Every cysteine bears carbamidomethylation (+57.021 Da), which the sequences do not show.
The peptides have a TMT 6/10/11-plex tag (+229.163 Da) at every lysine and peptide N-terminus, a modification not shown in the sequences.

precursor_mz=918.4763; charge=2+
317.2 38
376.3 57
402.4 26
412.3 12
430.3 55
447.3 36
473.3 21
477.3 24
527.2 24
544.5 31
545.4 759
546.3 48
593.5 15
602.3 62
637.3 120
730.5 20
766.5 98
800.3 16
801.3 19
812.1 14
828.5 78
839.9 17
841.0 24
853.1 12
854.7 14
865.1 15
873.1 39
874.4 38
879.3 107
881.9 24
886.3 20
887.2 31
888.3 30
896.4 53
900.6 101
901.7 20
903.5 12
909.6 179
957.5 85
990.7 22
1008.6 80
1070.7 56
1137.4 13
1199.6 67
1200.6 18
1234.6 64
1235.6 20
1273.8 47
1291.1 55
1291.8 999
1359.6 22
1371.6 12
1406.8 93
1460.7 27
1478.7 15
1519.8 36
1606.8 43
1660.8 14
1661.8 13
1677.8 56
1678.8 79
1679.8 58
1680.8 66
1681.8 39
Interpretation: SLDGPEEIECTK (0.99)
Chemical formula: C72[13C]8H132N16[15N]2O28S
Theoretical neutral mass: 1834.9388 Da
Matched intensity: 75%
Bond coverage: 10 of 11
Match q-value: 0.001
Taxon: Homo sapiens
Termini: one end was not made by the enzyme
Annotation: b1 at 317.2, y1 at 376.3, a2 at 402.4, b2 at 430.3, y2 at 477.3, b3-H2O at 527.2, b3 at 545.4, b3 iso1 at 546.3, b4 at 602.3, y3 at 637.3, y4 at 766.5, b6 at 828.5, y5 at 879.3, precursor-H2O²⁺ at 909.6, b7 at 957.5, y6-H2O at 990.7, y6 at 1008.6, b8 at 1070.7, b9 at 1199.6, b9 iso1 at 1200.6, y8 at 1234.6, y8 iso1 at 1235.6, y9-H2O at 1273.8, y9 at 1291.8, b10 at 1359.6, y10 at 1406.8, b11 at 1460.7, y11 at 1519.8

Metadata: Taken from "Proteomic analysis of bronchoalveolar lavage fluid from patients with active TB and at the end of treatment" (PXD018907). Taxon: Homo sapiens. Experimental condition: material: bronchoalveolar lavage fluid supernatant; mixed groups: active TB pretreatment and end of treatment in one TMT set; extract: albumin and IgG depleted, C18 StageTip fractionated peptides; fraction: fraction 2. Digestion: trypsin. MS instrument: Orbitrap Fusion Lumos | fragmentation: CID. Expect fragment mass errors of up to 0.5 m/z.